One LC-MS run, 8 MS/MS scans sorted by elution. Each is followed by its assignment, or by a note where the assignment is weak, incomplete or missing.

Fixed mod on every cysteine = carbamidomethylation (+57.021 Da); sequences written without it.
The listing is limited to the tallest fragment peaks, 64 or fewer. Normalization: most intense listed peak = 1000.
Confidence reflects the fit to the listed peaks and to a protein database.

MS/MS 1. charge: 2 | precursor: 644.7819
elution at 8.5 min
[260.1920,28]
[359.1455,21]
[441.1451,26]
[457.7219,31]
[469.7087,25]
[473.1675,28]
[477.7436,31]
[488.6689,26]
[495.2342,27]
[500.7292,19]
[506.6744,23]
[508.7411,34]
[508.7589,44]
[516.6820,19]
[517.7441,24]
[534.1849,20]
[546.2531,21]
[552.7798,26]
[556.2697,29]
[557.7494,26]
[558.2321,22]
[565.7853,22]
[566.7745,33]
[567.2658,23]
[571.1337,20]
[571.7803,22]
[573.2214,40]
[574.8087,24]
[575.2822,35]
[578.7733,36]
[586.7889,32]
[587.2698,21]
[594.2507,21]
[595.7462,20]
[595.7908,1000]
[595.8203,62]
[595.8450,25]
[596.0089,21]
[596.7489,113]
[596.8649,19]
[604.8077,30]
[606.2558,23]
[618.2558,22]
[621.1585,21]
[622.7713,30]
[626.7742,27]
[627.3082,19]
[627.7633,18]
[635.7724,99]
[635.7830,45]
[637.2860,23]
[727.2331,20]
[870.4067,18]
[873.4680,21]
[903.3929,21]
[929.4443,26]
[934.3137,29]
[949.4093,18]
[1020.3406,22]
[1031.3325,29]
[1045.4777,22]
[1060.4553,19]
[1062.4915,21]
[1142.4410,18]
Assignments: 260.19 [y2] | 473.17 [b5-H3PO4] | 500.73 [y8++] | 506.67 [b9-NH3++] | 508.76 [y9-H3PO4++] | 557.75 [y9++] | 571.13 [b5] | 595.79 [precursor-H3PO4++] | 635.77 [precursor-H2O++] | 727.23 [b6] | 1142.44 [b10]
Putative peptide: SSNS[Phospho]DRSTNLK
ID confidence: 90%
Not ruled out: none

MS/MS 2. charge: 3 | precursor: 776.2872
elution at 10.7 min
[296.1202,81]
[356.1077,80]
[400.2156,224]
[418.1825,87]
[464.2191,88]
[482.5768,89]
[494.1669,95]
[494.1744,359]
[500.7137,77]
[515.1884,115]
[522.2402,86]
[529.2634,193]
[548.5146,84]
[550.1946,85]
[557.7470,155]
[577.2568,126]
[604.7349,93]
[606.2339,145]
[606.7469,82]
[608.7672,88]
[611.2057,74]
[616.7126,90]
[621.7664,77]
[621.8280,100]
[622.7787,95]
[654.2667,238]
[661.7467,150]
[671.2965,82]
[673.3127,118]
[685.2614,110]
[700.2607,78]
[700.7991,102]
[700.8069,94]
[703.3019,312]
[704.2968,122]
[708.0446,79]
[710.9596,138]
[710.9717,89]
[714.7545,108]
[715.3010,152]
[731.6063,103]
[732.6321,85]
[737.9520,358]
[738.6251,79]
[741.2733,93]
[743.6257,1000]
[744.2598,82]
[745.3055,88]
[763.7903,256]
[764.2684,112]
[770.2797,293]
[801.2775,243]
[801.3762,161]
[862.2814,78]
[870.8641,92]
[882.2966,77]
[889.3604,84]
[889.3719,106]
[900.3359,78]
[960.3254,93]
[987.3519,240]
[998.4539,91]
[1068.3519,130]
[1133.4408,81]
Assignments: 400.22 [b4] | 494.17 [y9++] | 529.26 [b5] | 577.26 [y5] | 606.23 [b11++] | 621.77 [b12-H3PO4++] | 661.75 [b12-H2O++] | 673.31 [b7] | 703.30 [y7-H3PO4] | 714.75 [y13-H3PO4++] | 743.63 [precursor-H3PO4+++] | 744.26 [y6] | 763.79 [b14++] | 770.28 [precursor-H2O+++] | 801.28 [y7] | 801.38 [b8] | 862.28 [y15-H2O++] | 889.36 [y9-H3PO4] | 960.33 [b18-NH3++] | 987.35 [y9] | 998.45 [b10-H3PO4] | 1068.35 [b20-NH3++] | 1133.44 [y11-H3PO4]
Putative peptide: KGDVEGSQS[Phospho]QDEGEGS[Phospho]GESER
ID confidence: 90%
Not ruled out: KGDVEGSQS[Phospho]QDEGEGSGES[Phospho]ER [5%]
Localization is not certain.

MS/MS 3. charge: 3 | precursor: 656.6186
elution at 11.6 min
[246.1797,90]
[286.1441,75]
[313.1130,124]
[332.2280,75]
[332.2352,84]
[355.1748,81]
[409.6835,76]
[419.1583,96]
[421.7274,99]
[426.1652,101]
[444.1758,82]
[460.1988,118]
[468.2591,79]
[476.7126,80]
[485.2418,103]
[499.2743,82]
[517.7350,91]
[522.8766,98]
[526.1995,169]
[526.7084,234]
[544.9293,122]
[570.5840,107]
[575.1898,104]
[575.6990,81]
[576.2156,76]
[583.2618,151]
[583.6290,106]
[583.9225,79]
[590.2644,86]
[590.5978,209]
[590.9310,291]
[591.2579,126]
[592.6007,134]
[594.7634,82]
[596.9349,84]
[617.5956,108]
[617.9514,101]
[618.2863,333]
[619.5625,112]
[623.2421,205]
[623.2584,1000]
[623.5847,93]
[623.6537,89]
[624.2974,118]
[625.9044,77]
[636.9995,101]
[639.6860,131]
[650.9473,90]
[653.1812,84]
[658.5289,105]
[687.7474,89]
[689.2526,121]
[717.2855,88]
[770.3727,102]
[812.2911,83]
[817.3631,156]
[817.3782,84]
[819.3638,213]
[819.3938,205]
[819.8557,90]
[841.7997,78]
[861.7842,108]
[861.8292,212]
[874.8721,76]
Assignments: 313.11 [b3-H2O] | 332.23 [y3] | 499.27 [y9++] | 650.95 [precursor-NH3+++] | 770.37 [y15-H3PO4++] | 819.36 [y15++] | 874.87 [y16-NH3++]
Putative peptide: DSQSAS[Phospho]GEERPPEADGKK
ID confidence: 40%
Not ruled out: DSQS[Phospho]ASGEERPPEADGKK [20%]
Localization is not certain.

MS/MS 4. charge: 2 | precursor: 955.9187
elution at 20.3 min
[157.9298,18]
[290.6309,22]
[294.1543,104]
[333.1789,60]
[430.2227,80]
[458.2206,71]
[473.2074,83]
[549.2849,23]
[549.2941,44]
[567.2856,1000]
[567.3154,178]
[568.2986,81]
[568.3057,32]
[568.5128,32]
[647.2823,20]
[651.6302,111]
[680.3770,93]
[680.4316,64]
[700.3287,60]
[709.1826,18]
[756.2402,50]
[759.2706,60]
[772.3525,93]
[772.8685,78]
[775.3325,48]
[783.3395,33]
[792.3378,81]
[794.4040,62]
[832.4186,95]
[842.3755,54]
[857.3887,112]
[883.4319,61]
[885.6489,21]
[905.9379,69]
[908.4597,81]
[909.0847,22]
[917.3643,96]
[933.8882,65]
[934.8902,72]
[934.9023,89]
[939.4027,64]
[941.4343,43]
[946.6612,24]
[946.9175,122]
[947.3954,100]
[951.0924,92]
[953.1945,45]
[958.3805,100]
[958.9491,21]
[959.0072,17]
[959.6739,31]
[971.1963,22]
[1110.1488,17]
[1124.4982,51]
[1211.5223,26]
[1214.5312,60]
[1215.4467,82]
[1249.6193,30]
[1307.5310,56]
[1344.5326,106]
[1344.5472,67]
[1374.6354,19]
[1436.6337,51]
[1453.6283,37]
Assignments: 333.18 [y3] | 458.22 [b4] | 549.28 [y5-H2O] | 567.29 [y5] | 680.38 [y6] | 700.33 [b6] | 794.40 [y7] | 946.92 [precursor-H2O++] | 947.40 [precursor-NH3++] | 1124.50 [y9] | 1211.52 [y10] | 1307.53 [y11-H2O] | 1344.55 [b11] | 1453.63 [y12]
Putative peptide: NLTEQNSY[Phospho]SNIPHEGK
ID confidence: 80%
Not ruled out: NLTEQNSYS[Phospho]NIPHEGK [5%]
Localization is not certain.

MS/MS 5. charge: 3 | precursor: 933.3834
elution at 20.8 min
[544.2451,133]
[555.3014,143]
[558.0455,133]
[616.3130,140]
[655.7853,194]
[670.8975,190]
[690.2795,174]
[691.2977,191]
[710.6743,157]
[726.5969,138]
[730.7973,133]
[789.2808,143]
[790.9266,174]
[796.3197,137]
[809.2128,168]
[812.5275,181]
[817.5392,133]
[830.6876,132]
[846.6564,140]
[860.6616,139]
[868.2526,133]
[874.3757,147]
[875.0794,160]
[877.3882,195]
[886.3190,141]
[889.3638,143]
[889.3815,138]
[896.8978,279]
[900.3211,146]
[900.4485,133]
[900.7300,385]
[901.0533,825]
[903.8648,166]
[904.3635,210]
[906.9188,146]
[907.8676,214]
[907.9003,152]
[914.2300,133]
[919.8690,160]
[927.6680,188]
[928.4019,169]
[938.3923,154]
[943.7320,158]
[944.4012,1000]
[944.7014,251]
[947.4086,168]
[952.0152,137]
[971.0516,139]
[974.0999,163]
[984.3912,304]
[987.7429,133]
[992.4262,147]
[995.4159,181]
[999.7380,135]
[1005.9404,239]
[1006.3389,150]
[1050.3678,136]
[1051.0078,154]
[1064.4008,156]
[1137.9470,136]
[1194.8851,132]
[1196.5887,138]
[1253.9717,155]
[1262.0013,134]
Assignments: 730.80 [y12++] | 900.73 [precursor-H3PO4+++] | 903.86 [b15++] | 904.36 [b15++ M+1] | 907.87 [y15++] | 984.39 [b8] | 992.43 [y8] | 1005.94 [y17++] | 1064.40 [b9-NH3] | 1137.95 [y19++] | 1262.00 [b21++]
Putative peptide: VTRS[Phospho]PS[Phospho]PVPQEEHSDPEMTEEEK
ID confidence: 75%
Not ruled out: VT[Phospho]RSPS[Phospho]PVPQEEHSDPEMTEEEK [10%]; VT[Phospho]RS[Phospho]PSPVPQEEHSDPEMTEEEK [5%]
Localization is not certain.

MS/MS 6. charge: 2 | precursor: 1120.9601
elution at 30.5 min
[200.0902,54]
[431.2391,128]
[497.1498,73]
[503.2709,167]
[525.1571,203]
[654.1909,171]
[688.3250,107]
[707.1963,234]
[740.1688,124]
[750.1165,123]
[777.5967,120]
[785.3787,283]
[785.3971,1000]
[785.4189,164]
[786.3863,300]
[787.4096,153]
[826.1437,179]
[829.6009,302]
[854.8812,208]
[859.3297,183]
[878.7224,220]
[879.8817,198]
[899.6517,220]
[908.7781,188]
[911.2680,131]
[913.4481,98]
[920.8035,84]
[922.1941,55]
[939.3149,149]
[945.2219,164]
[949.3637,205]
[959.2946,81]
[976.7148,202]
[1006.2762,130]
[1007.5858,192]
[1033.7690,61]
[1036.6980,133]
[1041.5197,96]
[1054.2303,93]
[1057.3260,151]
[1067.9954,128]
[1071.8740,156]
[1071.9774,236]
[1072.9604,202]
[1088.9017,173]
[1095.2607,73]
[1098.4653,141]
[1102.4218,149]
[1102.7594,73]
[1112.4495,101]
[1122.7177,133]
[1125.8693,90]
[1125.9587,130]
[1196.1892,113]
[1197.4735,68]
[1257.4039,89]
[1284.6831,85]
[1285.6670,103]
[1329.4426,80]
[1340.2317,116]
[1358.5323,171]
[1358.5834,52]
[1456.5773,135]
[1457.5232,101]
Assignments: 431.24 [y4] | 525.16 [b4] | 654.19 [b5] | 688.33 [y7] | 785.40 [y8] | 859.33 [b8-H3PO4] | 913.45 [y9] | 1041.52 [y11] | 1071.98 [precursor-H3PO4++] | 1102.42 [b10-H3PO4] | 1112.45 [precursor-NH3++] | 1257.40 [b11] | 1358.53 [b13-H3PO4]
Putative peptide: S[Phospho]GNWESSEGWGAQPEGAGAQR
ID confidence: 75%
Not ruled out: SGNWESS[Phospho]EGWGAQPEGAGAQR [10%]
Localization is not certain.

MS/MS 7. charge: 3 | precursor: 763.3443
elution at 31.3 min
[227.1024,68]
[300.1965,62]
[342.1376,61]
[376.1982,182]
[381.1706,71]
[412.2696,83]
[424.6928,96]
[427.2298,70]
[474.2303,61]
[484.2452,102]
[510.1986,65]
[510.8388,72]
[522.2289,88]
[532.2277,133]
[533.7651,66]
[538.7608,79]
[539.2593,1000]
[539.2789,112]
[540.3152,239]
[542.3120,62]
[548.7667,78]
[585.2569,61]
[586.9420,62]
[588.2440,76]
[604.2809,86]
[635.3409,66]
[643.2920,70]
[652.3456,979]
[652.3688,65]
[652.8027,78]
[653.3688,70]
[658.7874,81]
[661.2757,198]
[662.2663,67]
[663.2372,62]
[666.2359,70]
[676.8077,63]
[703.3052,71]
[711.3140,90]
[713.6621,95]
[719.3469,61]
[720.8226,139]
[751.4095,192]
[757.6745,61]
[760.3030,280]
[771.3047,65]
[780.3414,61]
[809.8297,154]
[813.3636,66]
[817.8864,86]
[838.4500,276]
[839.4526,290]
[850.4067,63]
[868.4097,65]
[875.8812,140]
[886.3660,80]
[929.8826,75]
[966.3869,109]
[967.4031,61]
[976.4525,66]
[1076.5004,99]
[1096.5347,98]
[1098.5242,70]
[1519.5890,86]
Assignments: 227.10 [int. PE] | 376.20 [y3] | 484.25 [y8++] | 522.23 [y4-NH3] | 539.26 [y4] | 540.32 [b5] | 548.77 [y9++] | 604.28 [y10-H2O++] | 652.35 [y5] | 652.80 [y11-H2O++] | 751.41 [y6] | 757.67 [precursor-NH3+++] | 838.45 [y7] | 839.45 [y7 M+1] | 868.41 [b9-H3PO4] | 929.88 [y16-H2O++] | 966.39 [b9] | 1096.53 [y9] | 1519.59 [b14-H2O]
Putative peptide: VLQAQGSS[Phospho]DPEEESVLYSNR
ID confidence: 55%
Not ruled out: VLQAQGS[Phospho]SDPEEESVLYSNR [35%]
Localization is not certain.

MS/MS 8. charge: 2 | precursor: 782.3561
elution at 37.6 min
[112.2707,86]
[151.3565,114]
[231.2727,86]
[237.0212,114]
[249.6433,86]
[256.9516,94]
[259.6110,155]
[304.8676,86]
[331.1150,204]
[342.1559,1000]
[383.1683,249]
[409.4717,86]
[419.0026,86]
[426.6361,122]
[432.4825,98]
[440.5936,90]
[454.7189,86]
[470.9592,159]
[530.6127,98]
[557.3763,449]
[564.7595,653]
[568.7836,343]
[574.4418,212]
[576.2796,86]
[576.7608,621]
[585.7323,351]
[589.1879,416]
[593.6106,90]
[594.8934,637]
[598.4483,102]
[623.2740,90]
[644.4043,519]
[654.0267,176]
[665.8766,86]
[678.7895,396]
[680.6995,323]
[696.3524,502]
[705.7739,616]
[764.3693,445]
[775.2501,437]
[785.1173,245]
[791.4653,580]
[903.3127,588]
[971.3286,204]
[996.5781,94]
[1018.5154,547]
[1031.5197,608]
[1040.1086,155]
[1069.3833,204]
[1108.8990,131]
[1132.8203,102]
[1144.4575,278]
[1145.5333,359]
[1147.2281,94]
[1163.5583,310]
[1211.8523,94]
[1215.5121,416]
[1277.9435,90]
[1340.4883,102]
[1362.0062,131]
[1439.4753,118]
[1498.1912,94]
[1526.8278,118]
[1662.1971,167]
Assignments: 557.38 [y5] | 644.40 [y6] | 791.47 [y7] | 1145.53 [y9-NH3] | 1215.51 [b10-H2O]
Putative peptide: ESGQQY[Phospho]FSIISPK
ID confidence: 85%
Not ruled out: none

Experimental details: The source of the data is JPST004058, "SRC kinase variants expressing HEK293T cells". The sample is from Homo sapiens. Sample details: strain: HEK293T; material: cell lysate; extract: TiO2 phosphopeptide enrichment. The sample was digested using trypsin.